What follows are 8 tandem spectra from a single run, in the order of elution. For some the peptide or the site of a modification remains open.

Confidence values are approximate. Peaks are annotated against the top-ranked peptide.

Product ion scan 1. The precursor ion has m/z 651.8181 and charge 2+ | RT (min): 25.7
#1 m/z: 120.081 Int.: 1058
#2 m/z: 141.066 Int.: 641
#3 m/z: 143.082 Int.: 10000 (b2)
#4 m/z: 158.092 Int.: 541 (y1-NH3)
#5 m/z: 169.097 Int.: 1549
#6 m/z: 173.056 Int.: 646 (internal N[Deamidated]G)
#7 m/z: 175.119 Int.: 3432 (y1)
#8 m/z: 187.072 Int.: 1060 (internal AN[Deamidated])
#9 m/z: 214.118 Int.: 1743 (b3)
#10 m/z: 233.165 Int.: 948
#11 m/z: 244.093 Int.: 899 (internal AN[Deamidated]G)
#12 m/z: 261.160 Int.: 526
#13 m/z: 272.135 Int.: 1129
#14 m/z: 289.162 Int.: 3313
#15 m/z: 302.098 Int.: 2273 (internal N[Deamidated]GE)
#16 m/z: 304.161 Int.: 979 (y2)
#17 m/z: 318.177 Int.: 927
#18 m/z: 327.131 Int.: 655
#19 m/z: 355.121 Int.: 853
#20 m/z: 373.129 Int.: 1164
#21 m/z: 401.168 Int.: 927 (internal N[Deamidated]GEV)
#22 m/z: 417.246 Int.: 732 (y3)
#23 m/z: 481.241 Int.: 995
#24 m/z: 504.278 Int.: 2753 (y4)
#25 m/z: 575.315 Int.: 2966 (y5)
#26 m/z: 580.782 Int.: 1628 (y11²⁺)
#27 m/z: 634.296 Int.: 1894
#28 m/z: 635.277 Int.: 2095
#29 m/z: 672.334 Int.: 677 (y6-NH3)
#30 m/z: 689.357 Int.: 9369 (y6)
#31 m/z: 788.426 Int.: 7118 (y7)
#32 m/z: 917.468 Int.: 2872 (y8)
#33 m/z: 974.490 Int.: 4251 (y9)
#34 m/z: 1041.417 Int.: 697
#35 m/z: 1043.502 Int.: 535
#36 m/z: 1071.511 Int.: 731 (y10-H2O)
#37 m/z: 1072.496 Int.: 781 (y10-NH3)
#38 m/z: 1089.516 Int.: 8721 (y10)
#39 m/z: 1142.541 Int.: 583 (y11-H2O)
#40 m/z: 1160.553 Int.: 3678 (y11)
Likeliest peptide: AAAN[Deamidated]GEVNASIER (0.99)
Chemical formula: C52H87N17O22
Theoretical neutral mass: 1301.6212 Da
Bond coverage: 11 of 12

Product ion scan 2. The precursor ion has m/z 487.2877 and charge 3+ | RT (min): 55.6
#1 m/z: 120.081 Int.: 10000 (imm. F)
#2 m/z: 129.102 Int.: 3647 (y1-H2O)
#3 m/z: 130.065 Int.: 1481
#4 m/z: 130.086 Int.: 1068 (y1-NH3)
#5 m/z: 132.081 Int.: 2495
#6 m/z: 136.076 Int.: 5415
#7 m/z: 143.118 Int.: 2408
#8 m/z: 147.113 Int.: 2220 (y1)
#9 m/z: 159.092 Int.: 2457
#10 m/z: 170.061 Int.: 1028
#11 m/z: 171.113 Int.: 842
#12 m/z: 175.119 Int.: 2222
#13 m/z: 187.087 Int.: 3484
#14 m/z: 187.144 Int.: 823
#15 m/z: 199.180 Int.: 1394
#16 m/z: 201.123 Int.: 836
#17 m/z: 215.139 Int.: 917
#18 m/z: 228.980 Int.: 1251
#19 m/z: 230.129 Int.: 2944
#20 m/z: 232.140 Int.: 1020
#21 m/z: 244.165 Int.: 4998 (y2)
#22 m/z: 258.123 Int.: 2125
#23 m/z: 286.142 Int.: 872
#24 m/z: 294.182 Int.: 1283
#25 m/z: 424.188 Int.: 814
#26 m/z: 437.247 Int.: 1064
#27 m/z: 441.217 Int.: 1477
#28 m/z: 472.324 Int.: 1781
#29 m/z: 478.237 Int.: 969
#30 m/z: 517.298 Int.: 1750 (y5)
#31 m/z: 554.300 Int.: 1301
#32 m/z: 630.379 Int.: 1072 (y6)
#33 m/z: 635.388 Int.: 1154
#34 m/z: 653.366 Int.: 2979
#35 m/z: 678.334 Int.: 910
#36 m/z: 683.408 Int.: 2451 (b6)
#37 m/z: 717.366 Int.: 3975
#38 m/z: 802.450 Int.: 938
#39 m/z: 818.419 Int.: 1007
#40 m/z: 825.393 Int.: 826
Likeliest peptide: IK[Methyl]AIQDFLSSVPK (0.25) / IKAIQD[Methyl]FLSSVPK (0.15) / other (0.60)
Too few site-determining ions to place the modification firmly.

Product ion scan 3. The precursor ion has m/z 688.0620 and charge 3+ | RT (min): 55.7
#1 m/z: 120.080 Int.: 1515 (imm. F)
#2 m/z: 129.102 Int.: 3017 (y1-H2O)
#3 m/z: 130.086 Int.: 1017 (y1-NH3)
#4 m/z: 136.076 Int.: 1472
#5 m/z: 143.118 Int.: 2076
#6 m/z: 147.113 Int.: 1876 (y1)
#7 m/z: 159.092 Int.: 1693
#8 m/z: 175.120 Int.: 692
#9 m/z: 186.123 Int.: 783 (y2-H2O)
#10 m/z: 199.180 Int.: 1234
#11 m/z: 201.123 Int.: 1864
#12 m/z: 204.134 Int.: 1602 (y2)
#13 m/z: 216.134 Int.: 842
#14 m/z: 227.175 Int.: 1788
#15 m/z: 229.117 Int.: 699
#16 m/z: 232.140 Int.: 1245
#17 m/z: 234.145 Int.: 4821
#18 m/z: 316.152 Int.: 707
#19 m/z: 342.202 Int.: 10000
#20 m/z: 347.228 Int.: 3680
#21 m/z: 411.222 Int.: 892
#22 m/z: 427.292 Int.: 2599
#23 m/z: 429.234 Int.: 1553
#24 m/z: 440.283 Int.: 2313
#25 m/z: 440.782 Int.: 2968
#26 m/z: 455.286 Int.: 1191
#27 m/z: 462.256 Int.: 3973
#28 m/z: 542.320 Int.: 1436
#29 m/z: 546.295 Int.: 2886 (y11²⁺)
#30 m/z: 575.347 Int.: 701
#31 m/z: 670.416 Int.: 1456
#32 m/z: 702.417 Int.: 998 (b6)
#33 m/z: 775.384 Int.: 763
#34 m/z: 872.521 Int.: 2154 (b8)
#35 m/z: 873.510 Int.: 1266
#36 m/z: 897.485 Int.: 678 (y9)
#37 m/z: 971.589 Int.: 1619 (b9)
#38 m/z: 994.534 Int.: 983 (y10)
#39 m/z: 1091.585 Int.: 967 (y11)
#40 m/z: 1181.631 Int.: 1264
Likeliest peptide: IK[Methyl]FDLAIGVPPHTGADVIGK (0.25) / IKFD[Methyl]LAIGVPPHTGADVIGK (0.15) / other (0.60)
Too few site-determining ions to place the modification firmly.

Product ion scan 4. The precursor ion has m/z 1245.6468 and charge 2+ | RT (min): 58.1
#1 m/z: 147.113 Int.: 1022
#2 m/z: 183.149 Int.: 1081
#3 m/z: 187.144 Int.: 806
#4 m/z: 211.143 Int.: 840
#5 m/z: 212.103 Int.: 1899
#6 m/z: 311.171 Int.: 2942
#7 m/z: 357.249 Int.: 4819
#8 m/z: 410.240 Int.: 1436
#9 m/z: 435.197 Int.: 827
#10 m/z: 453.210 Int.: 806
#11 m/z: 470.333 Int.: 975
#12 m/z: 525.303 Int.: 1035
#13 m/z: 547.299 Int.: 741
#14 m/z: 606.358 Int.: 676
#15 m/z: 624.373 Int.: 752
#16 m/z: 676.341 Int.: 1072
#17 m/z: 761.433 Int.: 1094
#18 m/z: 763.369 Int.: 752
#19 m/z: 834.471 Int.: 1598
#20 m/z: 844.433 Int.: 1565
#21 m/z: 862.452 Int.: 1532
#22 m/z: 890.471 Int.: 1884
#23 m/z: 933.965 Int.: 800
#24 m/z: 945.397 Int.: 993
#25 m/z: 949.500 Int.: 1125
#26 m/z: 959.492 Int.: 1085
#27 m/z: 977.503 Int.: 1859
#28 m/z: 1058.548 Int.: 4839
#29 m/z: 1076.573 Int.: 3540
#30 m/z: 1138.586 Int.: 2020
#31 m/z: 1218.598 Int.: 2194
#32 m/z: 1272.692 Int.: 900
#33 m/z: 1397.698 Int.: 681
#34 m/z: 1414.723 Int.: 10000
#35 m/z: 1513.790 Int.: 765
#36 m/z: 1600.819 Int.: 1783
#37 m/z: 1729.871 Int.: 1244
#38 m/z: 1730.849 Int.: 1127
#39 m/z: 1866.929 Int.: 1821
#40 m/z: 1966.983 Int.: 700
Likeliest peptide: unknown

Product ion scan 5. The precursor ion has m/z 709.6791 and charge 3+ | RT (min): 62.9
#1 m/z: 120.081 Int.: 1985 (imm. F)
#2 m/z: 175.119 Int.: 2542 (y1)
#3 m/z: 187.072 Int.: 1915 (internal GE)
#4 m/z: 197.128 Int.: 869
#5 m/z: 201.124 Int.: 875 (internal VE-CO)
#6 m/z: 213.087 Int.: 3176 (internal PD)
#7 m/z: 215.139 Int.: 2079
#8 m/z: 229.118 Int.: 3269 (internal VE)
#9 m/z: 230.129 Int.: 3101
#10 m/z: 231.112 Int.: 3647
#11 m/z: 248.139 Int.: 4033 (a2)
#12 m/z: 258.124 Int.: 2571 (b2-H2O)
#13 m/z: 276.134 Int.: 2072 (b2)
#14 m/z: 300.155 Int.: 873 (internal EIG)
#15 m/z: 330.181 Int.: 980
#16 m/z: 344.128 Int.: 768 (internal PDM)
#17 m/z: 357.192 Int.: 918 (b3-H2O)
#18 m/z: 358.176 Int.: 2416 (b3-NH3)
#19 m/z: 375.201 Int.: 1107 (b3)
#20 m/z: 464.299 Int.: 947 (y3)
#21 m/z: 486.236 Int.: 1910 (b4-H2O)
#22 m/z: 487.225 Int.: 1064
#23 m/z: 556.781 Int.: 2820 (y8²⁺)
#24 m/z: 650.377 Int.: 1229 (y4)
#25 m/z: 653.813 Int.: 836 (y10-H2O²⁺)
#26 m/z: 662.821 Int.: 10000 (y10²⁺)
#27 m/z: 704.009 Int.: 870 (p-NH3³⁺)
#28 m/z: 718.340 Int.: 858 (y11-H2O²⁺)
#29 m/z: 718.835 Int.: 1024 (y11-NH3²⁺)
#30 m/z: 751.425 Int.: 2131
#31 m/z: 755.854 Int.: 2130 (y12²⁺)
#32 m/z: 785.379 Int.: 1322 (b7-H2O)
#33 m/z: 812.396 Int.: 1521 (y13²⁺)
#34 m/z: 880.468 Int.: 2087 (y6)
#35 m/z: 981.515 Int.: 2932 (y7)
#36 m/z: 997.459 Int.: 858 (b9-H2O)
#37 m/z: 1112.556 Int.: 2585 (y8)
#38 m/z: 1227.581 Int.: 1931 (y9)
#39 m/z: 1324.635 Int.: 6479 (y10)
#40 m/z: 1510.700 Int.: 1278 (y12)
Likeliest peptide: QFVEIGEPDMTE[Methyl]SWFK[Methyl]R (0.35) / other (0.65)

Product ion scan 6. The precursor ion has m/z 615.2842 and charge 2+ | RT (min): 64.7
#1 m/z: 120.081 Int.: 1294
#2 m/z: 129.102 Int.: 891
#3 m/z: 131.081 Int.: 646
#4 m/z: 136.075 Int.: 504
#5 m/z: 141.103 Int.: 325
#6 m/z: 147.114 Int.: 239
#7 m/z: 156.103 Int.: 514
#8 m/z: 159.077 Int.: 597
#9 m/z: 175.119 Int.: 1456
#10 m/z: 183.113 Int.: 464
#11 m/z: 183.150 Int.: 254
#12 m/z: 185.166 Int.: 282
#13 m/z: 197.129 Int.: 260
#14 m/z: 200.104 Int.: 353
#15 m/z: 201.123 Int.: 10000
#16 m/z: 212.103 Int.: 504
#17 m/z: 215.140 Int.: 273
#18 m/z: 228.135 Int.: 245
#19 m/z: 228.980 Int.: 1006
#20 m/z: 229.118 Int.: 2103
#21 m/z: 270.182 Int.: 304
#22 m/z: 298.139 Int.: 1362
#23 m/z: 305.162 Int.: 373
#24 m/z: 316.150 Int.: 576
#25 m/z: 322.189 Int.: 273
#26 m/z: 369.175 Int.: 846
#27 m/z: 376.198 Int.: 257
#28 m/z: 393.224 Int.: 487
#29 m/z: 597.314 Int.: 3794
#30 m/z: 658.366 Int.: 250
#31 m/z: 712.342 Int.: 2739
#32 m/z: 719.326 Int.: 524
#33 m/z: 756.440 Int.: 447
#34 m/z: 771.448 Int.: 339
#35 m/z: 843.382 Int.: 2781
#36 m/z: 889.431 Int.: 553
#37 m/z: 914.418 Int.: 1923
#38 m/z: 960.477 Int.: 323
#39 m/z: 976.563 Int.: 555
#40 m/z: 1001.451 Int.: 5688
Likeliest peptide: none found

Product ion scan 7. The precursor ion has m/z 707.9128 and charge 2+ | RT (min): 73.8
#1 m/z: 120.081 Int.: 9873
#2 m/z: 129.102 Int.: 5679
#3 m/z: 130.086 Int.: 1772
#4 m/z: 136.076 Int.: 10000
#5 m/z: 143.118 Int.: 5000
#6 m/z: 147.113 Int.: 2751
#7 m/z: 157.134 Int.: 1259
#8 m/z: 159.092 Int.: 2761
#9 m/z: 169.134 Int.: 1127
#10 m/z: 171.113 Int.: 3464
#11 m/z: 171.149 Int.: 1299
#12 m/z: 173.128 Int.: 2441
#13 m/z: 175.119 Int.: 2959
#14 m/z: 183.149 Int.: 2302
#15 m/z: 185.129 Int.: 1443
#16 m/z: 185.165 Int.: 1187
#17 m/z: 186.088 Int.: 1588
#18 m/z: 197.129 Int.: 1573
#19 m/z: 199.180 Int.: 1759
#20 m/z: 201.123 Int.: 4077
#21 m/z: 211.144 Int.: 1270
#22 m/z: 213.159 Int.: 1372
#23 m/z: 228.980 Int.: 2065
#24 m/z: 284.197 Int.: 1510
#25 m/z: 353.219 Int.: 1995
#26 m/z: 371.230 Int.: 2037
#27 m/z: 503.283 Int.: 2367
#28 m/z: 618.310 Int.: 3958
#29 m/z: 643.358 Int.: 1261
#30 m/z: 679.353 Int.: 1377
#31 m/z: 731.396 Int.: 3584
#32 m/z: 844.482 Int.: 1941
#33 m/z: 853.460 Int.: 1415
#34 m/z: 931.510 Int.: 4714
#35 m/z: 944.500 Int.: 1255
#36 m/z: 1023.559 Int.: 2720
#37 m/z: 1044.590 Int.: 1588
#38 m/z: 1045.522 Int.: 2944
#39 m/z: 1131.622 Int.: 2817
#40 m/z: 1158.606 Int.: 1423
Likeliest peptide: unassigned

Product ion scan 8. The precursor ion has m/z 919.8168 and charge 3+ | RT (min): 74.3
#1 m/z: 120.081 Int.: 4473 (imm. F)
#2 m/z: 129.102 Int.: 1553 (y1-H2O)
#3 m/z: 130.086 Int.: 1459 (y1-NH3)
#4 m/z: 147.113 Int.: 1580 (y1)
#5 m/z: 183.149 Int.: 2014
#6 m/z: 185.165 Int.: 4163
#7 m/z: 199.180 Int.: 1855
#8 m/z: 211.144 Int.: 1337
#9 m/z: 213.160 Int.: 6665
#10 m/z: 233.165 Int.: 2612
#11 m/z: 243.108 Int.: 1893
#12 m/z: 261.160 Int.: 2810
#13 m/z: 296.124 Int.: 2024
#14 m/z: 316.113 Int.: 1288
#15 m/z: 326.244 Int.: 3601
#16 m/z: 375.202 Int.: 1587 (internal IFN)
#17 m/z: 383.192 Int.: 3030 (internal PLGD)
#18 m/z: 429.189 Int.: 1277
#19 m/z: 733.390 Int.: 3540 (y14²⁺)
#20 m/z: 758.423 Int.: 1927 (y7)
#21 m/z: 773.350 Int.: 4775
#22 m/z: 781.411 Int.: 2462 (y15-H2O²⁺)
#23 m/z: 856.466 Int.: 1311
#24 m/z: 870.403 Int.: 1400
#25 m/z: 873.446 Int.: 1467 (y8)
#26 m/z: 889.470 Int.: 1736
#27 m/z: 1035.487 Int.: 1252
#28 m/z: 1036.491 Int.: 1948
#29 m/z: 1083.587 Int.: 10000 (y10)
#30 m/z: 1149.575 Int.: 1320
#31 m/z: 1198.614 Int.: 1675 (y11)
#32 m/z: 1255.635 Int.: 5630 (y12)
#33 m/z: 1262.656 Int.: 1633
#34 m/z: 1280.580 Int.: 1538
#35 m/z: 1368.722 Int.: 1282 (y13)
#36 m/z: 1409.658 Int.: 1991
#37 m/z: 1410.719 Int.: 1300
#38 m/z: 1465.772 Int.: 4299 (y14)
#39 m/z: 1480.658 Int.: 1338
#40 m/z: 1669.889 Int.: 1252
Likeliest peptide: ISEEMLGRIFNPLGDPLDNGPMVIK with an M+2 precursor (0.90)
Chemical formula: C122H199N31O37S2
Theoretical neutral mass: 2754.4085 Da
Bond coverage: 8 of 24

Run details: Sample details: organism: Metallosphaera javensis; material: whole cells; treatment: none (host monoculture). The peptides result from digestion with trypsin. Acquisition details: instrument Orbitrap Exploris 480, fragmentation HCD.